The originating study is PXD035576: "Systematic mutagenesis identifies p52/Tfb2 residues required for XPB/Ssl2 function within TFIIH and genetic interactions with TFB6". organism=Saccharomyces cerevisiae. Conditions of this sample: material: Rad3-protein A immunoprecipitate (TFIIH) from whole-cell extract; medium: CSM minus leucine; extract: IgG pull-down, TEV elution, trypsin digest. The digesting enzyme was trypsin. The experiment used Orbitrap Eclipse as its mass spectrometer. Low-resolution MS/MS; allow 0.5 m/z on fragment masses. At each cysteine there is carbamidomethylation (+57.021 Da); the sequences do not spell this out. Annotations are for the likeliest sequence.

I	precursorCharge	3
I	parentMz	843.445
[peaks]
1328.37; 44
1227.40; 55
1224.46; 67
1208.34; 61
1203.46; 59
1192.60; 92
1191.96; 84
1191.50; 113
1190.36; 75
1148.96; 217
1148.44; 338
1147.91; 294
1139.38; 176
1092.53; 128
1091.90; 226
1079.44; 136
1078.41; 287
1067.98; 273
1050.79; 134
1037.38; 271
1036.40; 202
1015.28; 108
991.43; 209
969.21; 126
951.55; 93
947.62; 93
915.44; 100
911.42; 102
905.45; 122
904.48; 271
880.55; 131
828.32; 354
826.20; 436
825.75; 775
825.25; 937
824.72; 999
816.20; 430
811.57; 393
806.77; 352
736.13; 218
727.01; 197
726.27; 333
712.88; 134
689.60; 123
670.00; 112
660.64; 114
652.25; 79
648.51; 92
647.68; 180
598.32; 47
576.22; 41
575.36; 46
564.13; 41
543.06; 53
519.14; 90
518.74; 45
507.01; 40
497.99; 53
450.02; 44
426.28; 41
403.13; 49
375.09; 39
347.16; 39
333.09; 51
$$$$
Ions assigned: 347.16 is y3, 575.36 is y5, 726.27 is b13++, 904.48 is y8, 905.45 is y8 M+1, 911.42 is b8, 991.43 is y9, 1037.38 is y19++, 1078.41 is y10, 1079.44 is y10 M+1, 1091.90 is b20++, 1148.44 is b21++, 1191.96 is b22++, 1224.46 is b11
Best hit: NKDPLNDNLLSLLSSSQNDIISK 99%
Modifications: none; Chemical formula: C107H182N30O40; Cleavages seen: 10 of 22; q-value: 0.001; Protein: Myosin-1 (MYO1, P08964); Protein's organism: Saccharomyces cerevisiae; Neutral mass: 2527.313 Da